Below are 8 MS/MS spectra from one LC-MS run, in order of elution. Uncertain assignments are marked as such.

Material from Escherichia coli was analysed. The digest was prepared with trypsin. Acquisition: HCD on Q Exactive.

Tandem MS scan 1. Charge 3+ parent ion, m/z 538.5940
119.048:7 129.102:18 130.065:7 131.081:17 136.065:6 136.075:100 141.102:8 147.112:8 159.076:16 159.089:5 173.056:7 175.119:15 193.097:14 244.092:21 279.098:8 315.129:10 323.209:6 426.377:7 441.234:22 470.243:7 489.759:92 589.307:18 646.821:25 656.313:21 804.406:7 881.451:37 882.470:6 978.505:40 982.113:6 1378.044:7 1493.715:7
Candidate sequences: {"TGYDGAAPPKGETH[Carbamidomethyl]R": "70%"}
Identified fragments: y_1 (175.119), y_3 (470.243), y_5 (656.313), y_7 (881.451), y_7++ (441.234), y_8 (978.505), y_8++ (489.759), y_11++ (589.307), y_12++ (646.821), b_2 (159.076), a_2 (131.081), DG internal (173.056), DGA internal (244.092), YD internal (279.098), DGAA internal (315.129), PPK internal (323.209), imm. Y (136.075)

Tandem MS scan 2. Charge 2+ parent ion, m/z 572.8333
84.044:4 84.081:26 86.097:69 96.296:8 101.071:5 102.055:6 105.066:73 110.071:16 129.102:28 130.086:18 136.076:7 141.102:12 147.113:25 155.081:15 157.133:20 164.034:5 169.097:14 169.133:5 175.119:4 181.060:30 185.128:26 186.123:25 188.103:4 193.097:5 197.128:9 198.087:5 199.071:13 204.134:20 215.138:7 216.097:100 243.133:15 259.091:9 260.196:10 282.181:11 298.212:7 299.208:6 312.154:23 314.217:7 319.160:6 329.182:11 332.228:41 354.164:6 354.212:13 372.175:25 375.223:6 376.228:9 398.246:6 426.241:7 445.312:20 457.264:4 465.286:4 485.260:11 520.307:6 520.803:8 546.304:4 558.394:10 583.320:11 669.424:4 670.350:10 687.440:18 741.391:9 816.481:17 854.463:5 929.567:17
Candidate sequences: {"SQLEEIIK[Carbamidomethyl]K": "75%"}
Identified fragments: y_1 (147.113), y_2 (332.228), y_3 (445.312), y_4 (558.394), y_5 (687.440), y_6 (816.481), y_7 (929.567), y_7++ (465.286), b_2 (216.097), b_3 (329.182), y_1-H2O (129.102), y_1-NH3 (130.086), y_2-H2O (314.217), y_5-H2O (669.424), y_8-H2O++ (520.307), y_8-NH3++ (520.803), b_2-H2O (198.087), b_2-NH3 (199.071), b_3-NH3 (312.154), a_2 (188.103), LE-CO internal (215.138), LE internal (243.133), EE internal (259.091), IK[Carbamidomethyl] internal (299.208), LEE-H2O internal (354.164), LEE internal (372.175), LEEI internal (485.260), imm. E-H2O (84.044), imm. K-NH3 (84.081), imm. L/I (86.097), imm. Q (101.071), imm. E (102.055)

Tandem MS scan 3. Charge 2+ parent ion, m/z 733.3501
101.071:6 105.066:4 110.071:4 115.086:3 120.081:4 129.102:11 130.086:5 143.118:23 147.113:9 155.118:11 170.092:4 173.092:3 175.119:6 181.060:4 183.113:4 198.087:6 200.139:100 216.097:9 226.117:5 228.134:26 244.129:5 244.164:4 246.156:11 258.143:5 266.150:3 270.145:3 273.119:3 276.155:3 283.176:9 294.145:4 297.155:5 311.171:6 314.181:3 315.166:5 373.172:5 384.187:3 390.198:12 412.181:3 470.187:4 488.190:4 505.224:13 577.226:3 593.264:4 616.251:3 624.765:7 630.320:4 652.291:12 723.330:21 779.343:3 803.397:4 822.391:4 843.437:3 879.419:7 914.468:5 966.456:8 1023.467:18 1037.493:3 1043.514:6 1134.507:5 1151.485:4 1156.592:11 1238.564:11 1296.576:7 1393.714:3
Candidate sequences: {"[Carbamidomethyl]-GLSQGSGVAFDNEK": "70%"}
Identified fragments: y_1 (147.113), y_2 (276.155), y_3 (390.198), y_4 (505.224), y_5 (652.291), y_6 (723.330), y_7 (822.391), y_8 (879.419), y_9 (966.456), y_10 (1023.467), y_12 (1238.564), b_2 (228.134), b_3 (315.166), y_1-H2O (129.102), y_1-NH3 (130.086), y_2-H2O (258.143), y_3-NH3 (373.172), y_11-NH3 (1134.507), b_3-H2O (297.155), a_2 (200.139), SQ-H2O internal (198.087), SQ internal (216.097), SGV-H2O internal (226.117), SGV internal (244.129), SQG internal (273.119), imm. Q (101.071), imm. F (120.081)

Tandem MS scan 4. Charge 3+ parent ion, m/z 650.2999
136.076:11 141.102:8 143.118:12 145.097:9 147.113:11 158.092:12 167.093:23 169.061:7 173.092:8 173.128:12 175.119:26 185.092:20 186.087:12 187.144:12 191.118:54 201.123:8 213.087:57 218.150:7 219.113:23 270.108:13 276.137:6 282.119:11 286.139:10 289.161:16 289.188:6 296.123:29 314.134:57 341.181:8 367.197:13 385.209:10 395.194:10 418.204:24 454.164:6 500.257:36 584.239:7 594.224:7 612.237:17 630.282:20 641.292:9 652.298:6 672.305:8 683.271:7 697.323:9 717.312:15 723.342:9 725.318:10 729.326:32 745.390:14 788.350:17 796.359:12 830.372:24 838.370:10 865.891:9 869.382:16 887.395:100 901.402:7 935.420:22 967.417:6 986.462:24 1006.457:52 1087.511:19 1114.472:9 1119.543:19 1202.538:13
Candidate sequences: {"FAGTGDSH[Carbamidomethyl]IAFASPDENR": "60%", "FAGTGD[Carbamidomethyl]SHIAFASPDENR": "10%"}
Identified fragments, assuming the first: y_1 (175.119), y_2 (289.161), y_3 (418.204), y_5 (630.282), y_6 (717.312), y_7 (788.350), y_8 (935.420), y_9 (1006.457), y_10 (1119.543), y_16++ (865.891), y_17++ (901.402), b_2 (219.113), b_3 (276.137), y_1-NH3 (158.092), a_2 (191.118), GDSH[Carbamidomethyl] internal (454.164)

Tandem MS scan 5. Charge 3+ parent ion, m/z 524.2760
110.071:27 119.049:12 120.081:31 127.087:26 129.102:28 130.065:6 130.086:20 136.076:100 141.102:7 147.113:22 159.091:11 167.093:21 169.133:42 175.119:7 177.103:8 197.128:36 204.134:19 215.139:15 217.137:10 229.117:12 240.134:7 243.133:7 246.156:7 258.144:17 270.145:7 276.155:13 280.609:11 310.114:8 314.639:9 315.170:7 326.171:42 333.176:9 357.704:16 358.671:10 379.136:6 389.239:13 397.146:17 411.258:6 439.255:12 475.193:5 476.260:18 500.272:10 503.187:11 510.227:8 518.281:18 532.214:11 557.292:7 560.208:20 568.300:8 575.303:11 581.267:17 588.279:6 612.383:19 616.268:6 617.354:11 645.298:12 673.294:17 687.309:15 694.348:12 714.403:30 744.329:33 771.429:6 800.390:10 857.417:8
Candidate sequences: {"[Carbamidomethyl]-YSDHIALPVEIEK": "60%", "YSDH[Carbamidomethyl]IALPVEIEK": "10%"}
Identified fragments, assuming the first: y_1 (147.113), y_2 (276.155), y_3 (389.239), y_4 (518.281), y_5 (617.354), y_6 (714.403), y_6++ (357.704), b_4 (560.208), b_4++ (280.609), b_5 (673.294), b_6 (744.329), b_7 (857.417), y_1-H2O (129.102), y_1-NH3 (130.086), y_2-H2O (258.144), y_4-H2O (500.272), a_4 (532.214), a_5 (645.298), PVE internal (326.171), LPVE internal (439.255), PVEIE internal (568.300), imm. H (110.071), imm. Y (136.076)

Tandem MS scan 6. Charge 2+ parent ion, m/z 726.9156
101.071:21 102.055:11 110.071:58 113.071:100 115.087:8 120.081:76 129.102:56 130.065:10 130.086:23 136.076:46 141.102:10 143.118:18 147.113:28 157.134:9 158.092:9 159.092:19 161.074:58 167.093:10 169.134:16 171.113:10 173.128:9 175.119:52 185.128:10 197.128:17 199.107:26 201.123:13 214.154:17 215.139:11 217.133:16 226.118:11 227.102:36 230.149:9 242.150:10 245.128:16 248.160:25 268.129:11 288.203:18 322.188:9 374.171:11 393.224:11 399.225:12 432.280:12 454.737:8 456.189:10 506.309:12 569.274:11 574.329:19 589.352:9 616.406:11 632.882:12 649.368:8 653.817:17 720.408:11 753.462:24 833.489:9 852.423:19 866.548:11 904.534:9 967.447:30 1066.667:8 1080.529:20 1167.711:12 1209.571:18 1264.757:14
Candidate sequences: {"[Carbamidomethyl]-MPTSLIHALALTK": "80%", "M[Carbamidomethyl]PTSLIHALALTK": "10%"}
Identified fragments, assuming the first: y_1 (147.113), y_2 (248.160), y_4 (432.280), y_6 (616.406), y_7 (753.462), y_8 (866.548), y_10 (1066.667), y_11 (1167.711), y_12 (1264.757), y_12++ (632.882), b_8++ (454.737), y_1-H2O (129.102), y_1-NH3 (130.086), y_2-H2O (230.149), b_4-H2O (456.189), b_5-H2O (569.274), a_1 (161.074), IHA internal (322.188), HALA internal (393.224), PTSL internal (399.225), PTSLIH internal (649.368), imm. H (110.071)

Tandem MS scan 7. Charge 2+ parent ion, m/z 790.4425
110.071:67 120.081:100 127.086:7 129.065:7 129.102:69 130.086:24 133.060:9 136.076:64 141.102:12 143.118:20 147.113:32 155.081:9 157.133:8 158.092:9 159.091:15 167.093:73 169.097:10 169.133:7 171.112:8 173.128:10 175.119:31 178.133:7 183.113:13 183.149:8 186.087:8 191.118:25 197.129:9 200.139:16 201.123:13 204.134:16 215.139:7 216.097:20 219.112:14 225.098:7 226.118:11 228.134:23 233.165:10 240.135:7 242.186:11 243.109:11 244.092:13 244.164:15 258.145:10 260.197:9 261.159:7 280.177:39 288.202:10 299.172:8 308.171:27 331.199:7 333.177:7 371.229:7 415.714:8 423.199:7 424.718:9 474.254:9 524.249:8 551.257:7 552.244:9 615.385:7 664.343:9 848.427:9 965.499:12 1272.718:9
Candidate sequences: {"[Carbamidomethyl]-HIDQITTVLNQLK": "45%", "H[Carbamidomethyl]IDQITTVLNQLK": "25%"}
Identified fragments, assuming the first: y_1 (147.113), y_2 (260.197), y_5 (615.385), y_11 (1272.718), b_2 (308.171), b_3 (423.199), b_4 (551.257), b_5 (664.343), b_8 (965.499), y_1-H2O (129.102), y_1-NH3 (130.086), y_2-H2O (242.186), y_3-NH3 (371.229), b_7-H2O (848.427), b_7-H2O++ (424.718), b_8-H2O++ (474.254), a_1 (167.093), a_2 (280.177), imm. H (110.071)

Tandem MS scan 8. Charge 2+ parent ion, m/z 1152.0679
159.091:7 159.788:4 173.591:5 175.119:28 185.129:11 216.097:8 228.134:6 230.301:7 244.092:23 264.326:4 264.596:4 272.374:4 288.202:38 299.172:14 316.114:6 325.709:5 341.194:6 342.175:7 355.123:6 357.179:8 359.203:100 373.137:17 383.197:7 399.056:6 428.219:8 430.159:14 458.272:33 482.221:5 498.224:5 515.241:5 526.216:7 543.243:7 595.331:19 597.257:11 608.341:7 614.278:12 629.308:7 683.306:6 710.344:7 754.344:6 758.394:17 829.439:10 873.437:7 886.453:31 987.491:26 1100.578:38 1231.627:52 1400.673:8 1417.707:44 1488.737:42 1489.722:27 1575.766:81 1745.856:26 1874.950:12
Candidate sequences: {"ALNEEGISAWMLTGAYHVPSR with an M+1 precursor": "99%"}
Order not shown by the fragments: A1-L2, P19-S20
Identified fragments: y_1 (175.119), y_3 (359.203), y_4 (458.272), y_5 (595.331), y_6 (758.394), y_7 (829.439), y_8 (886.453), y_9 (987.491), y_10 (1100.578), y_11 (1231.627), y_12 (1417.707), y_13 (1488.737), y_14 (1575.766), y_16 (1745.856), y_16++ (873.437), b_2 (185.129), b_3 (299.172), b_4 (428.219), b_6 (614.278), y_3-H2O (341.194), y_3-NH3 (342.175), y_12-NH3 (1400.673), b_6-NH3 (597.257), b_7-NH3 (710.344), NE-CO internal (216.097), LN internal (228.134), NE internal (244.092), EEG internal (316.114), NEE-H2O internal (355.123), LNE internal (357.179), NEE internal (373.137), NEEG internal (430.159), imm. W (159.091)